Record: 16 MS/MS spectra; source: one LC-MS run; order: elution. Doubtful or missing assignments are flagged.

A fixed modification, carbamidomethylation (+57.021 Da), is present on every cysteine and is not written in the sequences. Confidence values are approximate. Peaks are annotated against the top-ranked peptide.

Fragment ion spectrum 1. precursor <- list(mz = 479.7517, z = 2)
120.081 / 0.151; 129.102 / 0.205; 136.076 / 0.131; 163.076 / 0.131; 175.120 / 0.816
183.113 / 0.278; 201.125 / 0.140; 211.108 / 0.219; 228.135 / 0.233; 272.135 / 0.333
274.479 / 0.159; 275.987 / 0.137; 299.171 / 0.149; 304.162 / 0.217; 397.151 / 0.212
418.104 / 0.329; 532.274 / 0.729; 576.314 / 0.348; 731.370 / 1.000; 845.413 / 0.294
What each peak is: 175.12: y1+; 304.16: y2+; 532.27: y4+; 731.37: y6+; 845.41: y7+; 228.14: b2+; 299.17: b3+; 211.11: b2-NH3+
Candidate peptides:
1. LNAQVEER, probability 95%
Chemical formula: C39H67N13O15
Observed mass: 957.489 Da

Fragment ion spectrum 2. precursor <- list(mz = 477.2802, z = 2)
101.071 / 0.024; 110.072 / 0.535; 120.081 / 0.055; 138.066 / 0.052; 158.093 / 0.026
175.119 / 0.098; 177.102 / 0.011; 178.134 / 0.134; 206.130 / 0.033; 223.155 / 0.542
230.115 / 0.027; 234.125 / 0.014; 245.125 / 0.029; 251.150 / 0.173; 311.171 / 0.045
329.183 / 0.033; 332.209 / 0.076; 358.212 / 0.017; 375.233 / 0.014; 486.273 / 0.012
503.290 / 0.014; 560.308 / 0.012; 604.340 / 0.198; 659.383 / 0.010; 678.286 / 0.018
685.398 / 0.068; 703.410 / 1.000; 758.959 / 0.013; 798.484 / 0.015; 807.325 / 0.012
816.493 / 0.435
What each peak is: 175.12: y1+; 375.23: y3+; 503.29: y4+; 604.34: y5+; 703.41: y6+; 816.49: y7+; 251.15: b2+; 158.09: y1-NH3+; 245.13: y2-NH3+; 358.21: y3-NH3+; 486.27: y4-NH3+; 685.40: y6-H2O+; 798.48: y7-H2O+; 332.21: b3-H2O+; 223.16: a2+; 230.12: int. TQ; 311.17: int. VTQ-H2O; 329.18: int. VTQ; 101.07: imm(Q); 110.07: imm(H)
Candidate peptides:
1. HIVTQLSR, probability 98%
Chemical formula: C41H72N14O12
Observed mass: 952.546 Da

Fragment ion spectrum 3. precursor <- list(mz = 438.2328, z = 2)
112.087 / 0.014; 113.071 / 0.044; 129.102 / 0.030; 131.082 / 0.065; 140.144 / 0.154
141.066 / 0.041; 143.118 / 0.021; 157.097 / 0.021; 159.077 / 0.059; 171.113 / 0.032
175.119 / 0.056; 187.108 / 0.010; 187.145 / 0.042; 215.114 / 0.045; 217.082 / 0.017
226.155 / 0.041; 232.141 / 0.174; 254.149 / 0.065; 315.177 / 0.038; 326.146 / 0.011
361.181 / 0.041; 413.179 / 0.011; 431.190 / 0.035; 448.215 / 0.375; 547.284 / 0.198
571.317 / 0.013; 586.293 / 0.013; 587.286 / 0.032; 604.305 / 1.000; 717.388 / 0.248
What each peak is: 175.12: y1+; 232.14: y2+; 361.18: y3+; 448.22: y4+; 547.28: y5+; 604.31: y6+; 717.39: y7+; 159.08: b2+; 215.11: y2-NH3+; 431.19: y4-NH3+; 586.29: y6-H2O+; 141.07: b2-H2O+; 254.15: b3-H2O+; 131.08: a2+; 129.10: int. GV-CO; 143.12: int. LG-CO; 157.10: int. GV; 171.11: int. LG; 187.11: int. VS; 217.08: int. SE; 112.09: imm(R-NH3)
Candidate peptides:
1. GTLGVSEGR, probability 99%
Chemical formula: C35H62N12O14
Observed mass: 874.451 Da

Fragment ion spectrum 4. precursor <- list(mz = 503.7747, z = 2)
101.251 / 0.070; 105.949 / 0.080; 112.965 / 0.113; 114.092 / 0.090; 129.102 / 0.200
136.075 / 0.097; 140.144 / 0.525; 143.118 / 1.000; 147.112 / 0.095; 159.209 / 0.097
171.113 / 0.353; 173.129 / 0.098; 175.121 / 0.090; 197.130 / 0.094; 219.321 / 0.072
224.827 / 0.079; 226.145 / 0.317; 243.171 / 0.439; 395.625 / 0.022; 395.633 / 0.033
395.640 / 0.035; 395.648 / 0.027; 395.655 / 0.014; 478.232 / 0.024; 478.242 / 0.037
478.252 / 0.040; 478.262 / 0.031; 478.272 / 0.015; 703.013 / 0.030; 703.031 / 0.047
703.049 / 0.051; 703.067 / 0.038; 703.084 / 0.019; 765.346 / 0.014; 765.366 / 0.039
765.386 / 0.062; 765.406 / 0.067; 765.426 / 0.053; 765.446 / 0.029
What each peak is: none
Candidate peptides: no confident match
Observed mass: 1005.535 Da

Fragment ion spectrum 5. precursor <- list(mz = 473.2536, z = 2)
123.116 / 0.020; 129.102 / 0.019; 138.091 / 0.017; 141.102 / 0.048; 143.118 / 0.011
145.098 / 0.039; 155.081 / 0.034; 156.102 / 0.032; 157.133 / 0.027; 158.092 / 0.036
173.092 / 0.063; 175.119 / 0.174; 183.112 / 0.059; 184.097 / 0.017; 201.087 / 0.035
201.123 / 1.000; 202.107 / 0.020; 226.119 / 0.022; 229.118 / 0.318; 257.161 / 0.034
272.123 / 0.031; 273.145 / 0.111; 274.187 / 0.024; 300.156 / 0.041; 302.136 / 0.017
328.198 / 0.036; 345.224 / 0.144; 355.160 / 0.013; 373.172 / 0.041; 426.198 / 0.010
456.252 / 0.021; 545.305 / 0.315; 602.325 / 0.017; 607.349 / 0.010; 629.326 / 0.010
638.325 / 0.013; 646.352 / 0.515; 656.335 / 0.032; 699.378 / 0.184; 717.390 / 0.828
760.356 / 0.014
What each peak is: 175.12: y1+; 274.19: y2+; 345.22: y3+; 545.31: y5+; 646.35: y6+; 717.39: y7+; 229.12: b2+; 300.16: b3+; 158.09: y1-NH3+; 257.16: y2-NH3+; 328.20: y3-NH3+; 456.25: y4-H2O+; 629.33: y6-NH3+; 699.38: y7-H2O+; 201.12: a2+; 145.10: int. AT-CO; 155.08: int. AT-H2O; 173.09: int. AT; 201.09: int. AE; 272.12: int. AEA; 302.14: int. TAE; 373.17: int. ATAE
Candidate peptides:
1. DLATAEAVR, probability 95%
Chemical formula: C39H68N12O15
Observed mass: 944.493 Da

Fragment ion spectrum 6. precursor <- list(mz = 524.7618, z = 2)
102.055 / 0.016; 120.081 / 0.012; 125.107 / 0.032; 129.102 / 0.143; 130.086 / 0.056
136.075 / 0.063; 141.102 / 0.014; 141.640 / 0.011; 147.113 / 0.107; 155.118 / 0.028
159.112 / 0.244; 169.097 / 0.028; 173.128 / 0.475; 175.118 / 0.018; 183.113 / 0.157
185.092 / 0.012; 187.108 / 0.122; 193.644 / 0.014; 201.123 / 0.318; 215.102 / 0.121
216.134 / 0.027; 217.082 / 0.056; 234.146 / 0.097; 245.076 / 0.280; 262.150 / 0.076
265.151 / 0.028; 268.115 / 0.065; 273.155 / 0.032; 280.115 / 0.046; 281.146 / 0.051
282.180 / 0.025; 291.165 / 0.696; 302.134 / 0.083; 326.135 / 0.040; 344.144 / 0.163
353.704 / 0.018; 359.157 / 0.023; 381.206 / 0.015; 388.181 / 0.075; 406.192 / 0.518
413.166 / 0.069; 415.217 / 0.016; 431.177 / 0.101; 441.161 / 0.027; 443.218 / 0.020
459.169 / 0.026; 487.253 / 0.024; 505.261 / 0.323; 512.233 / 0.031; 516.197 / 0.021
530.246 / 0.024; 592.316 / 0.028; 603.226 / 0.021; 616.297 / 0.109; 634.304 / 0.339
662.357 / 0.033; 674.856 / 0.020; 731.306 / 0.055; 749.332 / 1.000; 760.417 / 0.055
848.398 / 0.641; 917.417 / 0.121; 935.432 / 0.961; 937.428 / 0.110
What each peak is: 147.11: y1+; 234.15: y2+; 291.17: y3+; 406.19: y4+; 505.26: y5+; 634.30: y6+; 749.33: y7+; 848.40: y8+; 935.43: y9+; 201.12: b2+; 415.22: b4+; 129.10: y1-H2O+; 130.09: y1-NH3+; 216.13: y2-H2O+; 273.16: y3-H2O+; 388.18: y4-H2O+; 487.25: y5-H2O+; 616.30: y6-H2O+; 917.42: y9-H2O+; 183.11: b2-H2O+; 282.18: b3-H2O+; 173.13: a2+; 159.11: int. SV-CO; 169.10: int. SV-H2O; 187.11: int. SV; 215.10: int. VD; 217.08: int. DE-CO; 245.08: int. DE; 302.13: int. SVD; 326.14: int. VDE-H2O; 344.14: int. VDE; 359.16: int. VDGS; 431.18: int. SVDE; 459.17: int. DEVD; 102.06: imm(E)
Candidate peptides:
1. ISVDEVDGSK, probability 99%
Chemical formula: C43H73N11O19
Observed mass: 1047.509 Da

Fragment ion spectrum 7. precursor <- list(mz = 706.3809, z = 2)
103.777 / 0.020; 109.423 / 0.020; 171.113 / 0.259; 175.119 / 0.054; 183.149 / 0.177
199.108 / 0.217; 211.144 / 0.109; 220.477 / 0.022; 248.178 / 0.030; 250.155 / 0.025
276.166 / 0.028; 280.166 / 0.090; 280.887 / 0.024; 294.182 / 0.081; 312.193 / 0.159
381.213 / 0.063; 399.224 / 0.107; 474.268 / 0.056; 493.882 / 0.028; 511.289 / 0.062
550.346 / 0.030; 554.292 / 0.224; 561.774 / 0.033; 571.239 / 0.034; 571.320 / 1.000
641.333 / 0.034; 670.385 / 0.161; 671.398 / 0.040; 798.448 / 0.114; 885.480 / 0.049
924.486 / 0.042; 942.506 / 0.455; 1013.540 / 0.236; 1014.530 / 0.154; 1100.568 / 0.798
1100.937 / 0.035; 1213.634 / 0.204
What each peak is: 175.12: y1+; 276.17: y2+; 474.27: y4+; 571.32: y5+; 670.39: y6+; 798.45: y7+; 885.48: y8+; 942.51: y9+; 1013.54: y10+; 1100.57: y11+; 199.11: b2+; 312.19: b3+; 399.22: b4+; 554.29: y5-NH3+; 924.49: y9-H2O+; 294.18: b3-H2O+; 381.21: b4-H2O+; 171.11: a2+; 183.15: int. PL-CO; 211.14: int. PL
Candidate peptides:
1. TPLSAGSQVPPTTR, probability 99%
Chemical formula: C60H102N18O21
Observed mass: 1410.747 Da

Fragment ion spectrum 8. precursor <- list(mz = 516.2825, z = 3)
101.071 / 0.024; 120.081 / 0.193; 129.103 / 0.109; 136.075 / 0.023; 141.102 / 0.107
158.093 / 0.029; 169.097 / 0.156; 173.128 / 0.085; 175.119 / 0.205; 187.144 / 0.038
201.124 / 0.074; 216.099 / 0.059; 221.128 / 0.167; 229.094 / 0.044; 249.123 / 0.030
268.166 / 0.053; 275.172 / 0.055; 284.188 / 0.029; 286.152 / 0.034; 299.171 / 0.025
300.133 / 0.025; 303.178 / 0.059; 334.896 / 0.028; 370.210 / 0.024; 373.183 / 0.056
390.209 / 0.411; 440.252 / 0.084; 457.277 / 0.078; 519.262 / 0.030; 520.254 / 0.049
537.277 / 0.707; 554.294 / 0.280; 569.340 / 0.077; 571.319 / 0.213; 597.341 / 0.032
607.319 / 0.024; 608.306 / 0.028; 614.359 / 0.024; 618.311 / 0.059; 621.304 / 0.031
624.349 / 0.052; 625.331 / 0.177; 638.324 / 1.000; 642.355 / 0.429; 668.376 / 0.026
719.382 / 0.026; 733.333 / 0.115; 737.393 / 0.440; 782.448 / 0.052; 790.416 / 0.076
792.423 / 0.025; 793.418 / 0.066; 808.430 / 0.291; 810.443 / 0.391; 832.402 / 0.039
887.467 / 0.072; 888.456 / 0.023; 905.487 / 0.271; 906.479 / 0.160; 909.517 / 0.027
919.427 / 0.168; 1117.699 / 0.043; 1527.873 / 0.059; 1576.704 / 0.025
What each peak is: 175.12: y1+; 303.18: y2+; 390.21: y3+; 537.28: y4+; 638.32: y5+; 737.39: y6+; 808.43: y7+; 905.49: y8+; 457.28: b4+; 571.32: b5+; 642.36: b6+; 370.21: b7++; 810.44: b8+; 909.52: b9+; 158.09: y1-NH3+; 286.15: y2-NH3+; 373.18: y3-NH3+; 519.26: y4-H2O+; 520.25: y4-NH3+; 621.30: y5-NH3+; 719.38: y6-H2O+; 790.42: y7-H2O+; 887.47: y8-H2O+; 888.46: y8-NH3+; 440.25: b4-NH3+; 554.29: b5-NH3+; 624.35: b6-H2O+; 625.33: b6-NH3+; 793.42: b8-NH3+; 614.36: a6+; 782.45: a8+; 141.10: int. AP-CO; 169.10: int. AP; 173.13: int. VT-CO; 201.12: int. VT; 216.10: int. SQ; 221.13: int. TF-CO; 229.09: int. NN; 249.12: int. TF; 268.17: int. PAV; 300.13: int. NNA; 101.07: imm(Q); 120.08: imm(F)
Candidate peptides:
1. KTINNAPAVTFSQR, probability 99%
Chemical formula: C67H111N21O21
Observed mass: 1545.826 Da

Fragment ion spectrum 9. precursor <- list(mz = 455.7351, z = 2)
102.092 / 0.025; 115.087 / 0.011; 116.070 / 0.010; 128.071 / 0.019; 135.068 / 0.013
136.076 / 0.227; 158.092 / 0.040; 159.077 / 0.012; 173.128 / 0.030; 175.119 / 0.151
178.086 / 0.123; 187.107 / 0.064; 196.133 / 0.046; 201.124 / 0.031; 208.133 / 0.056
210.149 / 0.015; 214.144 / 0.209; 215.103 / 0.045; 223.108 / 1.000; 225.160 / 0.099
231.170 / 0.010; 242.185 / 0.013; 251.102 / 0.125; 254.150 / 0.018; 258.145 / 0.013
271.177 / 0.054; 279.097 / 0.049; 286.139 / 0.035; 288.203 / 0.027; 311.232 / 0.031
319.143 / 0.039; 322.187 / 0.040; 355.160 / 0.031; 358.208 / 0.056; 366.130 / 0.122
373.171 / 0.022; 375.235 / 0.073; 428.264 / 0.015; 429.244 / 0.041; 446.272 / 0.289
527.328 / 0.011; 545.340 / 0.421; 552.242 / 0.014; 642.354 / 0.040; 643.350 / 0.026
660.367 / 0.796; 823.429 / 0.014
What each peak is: 175.12: y1+; 288.20: y2+; 375.24: y3+; 446.27: y4+; 545.34: y5+; 660.37: y6+; 823.43: y7+; 251.10: b2+; 366.13: b3+; 158.09: y1-NH3+; 271.18: y2-NH3+; 358.21: y3-NH3+; 428.26: y4-H2O+; 429.24: y4-NH3+; 527.33: y5-H2O+; 642.35: y6-H2O+; 223.11: a2+; 159.08: int. AS; 173.13: int. SL-CO; 187.11: int. DV-CO; 201.12: int. SL; 215.10: int. DV; 258.15: int. VAS; 279.10: int. YD; 286.14: int. DVA; 373.17: int. DVAS; 136.08: imm(Y)
Candidate peptides:
1. SYDVASLR, probability 99%
Chemical formula: C39H63N11O14
Observed mass: 909.456 Da

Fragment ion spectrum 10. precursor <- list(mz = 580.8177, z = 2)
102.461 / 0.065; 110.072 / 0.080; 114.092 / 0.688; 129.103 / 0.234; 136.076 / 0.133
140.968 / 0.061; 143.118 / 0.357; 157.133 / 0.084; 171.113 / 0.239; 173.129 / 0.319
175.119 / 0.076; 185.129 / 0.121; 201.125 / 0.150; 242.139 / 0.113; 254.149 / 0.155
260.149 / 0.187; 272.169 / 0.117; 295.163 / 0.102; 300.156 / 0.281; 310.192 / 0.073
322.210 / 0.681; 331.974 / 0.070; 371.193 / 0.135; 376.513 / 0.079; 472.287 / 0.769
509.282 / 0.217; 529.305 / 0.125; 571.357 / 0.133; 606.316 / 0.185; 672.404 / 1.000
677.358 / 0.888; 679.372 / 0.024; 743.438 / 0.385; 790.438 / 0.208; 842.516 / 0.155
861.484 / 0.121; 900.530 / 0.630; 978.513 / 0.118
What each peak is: 175.12: y1+; 606.32: y6+; 677.36: y7+; 790.44: y8+; 861.48: y9+; 185.13: b2+; 300.16: b3+; 371.19: b4+; 157.13: a2+
Candidate peptides:
1. IADAIAASVSSR, probability 95%
Chemical formula: C48H85N15O18
Observed mass: 1159.621 Da

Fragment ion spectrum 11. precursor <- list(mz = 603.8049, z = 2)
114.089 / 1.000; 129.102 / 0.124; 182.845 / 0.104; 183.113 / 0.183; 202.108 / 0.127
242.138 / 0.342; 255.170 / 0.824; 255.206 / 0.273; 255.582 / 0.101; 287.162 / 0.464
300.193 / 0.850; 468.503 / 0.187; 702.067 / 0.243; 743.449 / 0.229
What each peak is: none
Candidate peptides: no confident match
Observed mass: 1205.595 Da

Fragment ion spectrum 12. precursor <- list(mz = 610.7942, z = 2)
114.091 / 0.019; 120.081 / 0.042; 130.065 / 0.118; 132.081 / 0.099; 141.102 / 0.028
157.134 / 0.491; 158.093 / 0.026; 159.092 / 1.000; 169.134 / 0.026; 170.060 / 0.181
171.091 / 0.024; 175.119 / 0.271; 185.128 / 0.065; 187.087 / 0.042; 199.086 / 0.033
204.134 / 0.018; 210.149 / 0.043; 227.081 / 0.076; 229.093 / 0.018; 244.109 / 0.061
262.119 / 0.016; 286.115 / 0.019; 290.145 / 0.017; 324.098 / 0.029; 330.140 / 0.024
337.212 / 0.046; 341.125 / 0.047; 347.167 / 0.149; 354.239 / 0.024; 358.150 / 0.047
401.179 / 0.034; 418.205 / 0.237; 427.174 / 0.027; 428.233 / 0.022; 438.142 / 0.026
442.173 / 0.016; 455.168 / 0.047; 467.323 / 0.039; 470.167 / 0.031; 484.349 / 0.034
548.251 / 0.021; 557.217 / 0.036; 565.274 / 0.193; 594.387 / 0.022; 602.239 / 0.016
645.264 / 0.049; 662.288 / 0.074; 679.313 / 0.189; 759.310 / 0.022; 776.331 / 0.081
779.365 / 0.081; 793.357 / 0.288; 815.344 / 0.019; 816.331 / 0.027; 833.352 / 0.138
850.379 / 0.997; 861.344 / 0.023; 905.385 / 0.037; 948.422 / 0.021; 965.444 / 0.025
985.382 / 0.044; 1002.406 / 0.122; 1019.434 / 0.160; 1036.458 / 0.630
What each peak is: 175.12: y1+; 290.15: y2+; 347.17: y3+; 418.21: y4+; 565.27: y5+; 679.31: y6+; 793.36: y7+; 850.38: y8+; 1036.46: y9+; 185.13: b2+; 428.23: b4+; 158.09: y1-NH3+; 330.14: y3-NH3+; 401.18: y4-NH3+; 548.25: y5-NH3+; 662.29: y6-NH3+; 776.33: y7-NH3+; 833.35: y8-NH3+; 1019.43: y9-NH3+; 157.13: a2+; 229.09: int. NN; 244.11: int. WG; 262.12: int. NF; 286.12: int. GNN; 358.15: int. WGN; 120.08: imm(F); 159.09: imm(W)
Candidate peptides:
1. AIWGNNFAGDR, probability 99%
Chemical formula: C54H77N17O16
Observed mass: 1219.574 Da

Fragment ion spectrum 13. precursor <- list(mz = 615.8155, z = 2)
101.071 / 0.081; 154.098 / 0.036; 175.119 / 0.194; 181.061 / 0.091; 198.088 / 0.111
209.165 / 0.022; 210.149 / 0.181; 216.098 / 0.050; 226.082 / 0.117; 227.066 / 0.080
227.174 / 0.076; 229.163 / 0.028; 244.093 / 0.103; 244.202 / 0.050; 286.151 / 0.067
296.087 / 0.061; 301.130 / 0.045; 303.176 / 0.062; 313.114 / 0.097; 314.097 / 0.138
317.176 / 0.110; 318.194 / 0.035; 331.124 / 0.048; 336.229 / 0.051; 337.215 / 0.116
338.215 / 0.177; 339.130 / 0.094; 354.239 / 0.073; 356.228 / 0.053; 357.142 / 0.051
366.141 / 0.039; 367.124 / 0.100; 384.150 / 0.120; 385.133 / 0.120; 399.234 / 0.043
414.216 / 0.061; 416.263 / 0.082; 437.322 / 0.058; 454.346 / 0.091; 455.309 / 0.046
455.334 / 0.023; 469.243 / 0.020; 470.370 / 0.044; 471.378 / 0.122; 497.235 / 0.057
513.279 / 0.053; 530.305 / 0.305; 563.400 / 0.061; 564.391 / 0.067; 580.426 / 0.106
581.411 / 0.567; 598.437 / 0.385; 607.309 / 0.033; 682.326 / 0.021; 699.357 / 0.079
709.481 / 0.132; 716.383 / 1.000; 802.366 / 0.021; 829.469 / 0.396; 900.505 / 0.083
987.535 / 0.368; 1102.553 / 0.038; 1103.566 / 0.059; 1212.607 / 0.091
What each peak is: 175.12: y1+; 303.18: y2+; 416.26: y3+; 530.31: y4+; 716.38: y5+; 829.47: y6+; 900.51: y7+; 987.54: y8+; 244.09: b2+; 331.12: b3+; 286.15: y2-NH3+; 399.23: y3-NH3+; 513.28: y4-NH3+; 699.36: y5-NH3+; 226.08: b2-H2O+; 227.07: b2-NH3+; 313.11: b3-H2O+; 314.10: b3-NH3+; 384.15: b4-H2O+; 385.13: b4-NH3+; 497.24: b5-H2O+; 101.07: a1+; 216.10: a2+; 301.13: int. WN; 414.22: int. IWN
Candidate peptides:
1. QDSAIWNLQR, probability 99%
Chemical formula: C53H83N17O17
Observed mass: 1229.616 Da

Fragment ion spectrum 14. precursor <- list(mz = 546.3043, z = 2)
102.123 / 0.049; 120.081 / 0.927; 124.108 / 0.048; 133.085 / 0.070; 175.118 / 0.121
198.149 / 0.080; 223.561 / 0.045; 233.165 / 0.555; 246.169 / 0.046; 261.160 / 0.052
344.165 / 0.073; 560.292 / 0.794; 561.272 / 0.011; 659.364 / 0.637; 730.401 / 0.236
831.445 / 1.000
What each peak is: 175.12: y1+; 560.29: y5+; 659.36: y6+; 730.40: y7+; 831.45: y8+; 261.16: b2+; 233.17: a2+; 120.08: imm(F)
Candidate peptides:
1. FLTAVGAAWR, probability 90%
Chemical formula: C52H78N14O12
Observed mass: 1090.594 Da

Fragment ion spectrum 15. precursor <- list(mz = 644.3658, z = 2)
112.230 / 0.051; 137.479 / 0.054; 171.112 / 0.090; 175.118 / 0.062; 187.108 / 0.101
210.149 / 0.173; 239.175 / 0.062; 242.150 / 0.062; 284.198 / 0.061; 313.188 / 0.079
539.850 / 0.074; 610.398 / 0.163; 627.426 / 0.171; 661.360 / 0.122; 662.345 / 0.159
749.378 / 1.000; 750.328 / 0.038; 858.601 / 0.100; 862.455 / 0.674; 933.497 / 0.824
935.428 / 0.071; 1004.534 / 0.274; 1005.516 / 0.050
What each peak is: 175.12: y1+; 662.35: y6+; 749.38: y7+; 862.46: y8+; 933.50: y9+; 1004.53: y10+; 171.11: b2+; 284.20: b3+; 242.15: int. GLA; 313.19: int. GLAA
Candidate peptides:
1. LGLAALSSTEGLR, probability 98%
Chemical formula: C55H98N16O19
Observed mass: 1286.717 Da

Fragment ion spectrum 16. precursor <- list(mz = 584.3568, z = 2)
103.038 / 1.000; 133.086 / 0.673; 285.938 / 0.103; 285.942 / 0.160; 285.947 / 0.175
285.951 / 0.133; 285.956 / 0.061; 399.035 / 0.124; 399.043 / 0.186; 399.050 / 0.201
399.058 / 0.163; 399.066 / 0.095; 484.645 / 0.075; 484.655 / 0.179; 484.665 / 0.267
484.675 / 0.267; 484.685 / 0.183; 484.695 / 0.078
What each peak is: none
Candidate peptides: none found
Observed mass: 1166.699 Da

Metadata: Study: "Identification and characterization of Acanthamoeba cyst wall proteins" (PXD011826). Sample from Acanthamoeba castellanii str. Neff. Proteomic identification of cyst wall proteins of Acanthamoeba castellanii from purified mature cyst walls. Biological replicates were digested in solution or in gel with trypsin or chymotrypsin and analysed by LC-MS/MS to identify lectin families. Sample details: strain: Neff; material: purified mature cyst walls. Digestion was done with trypsin.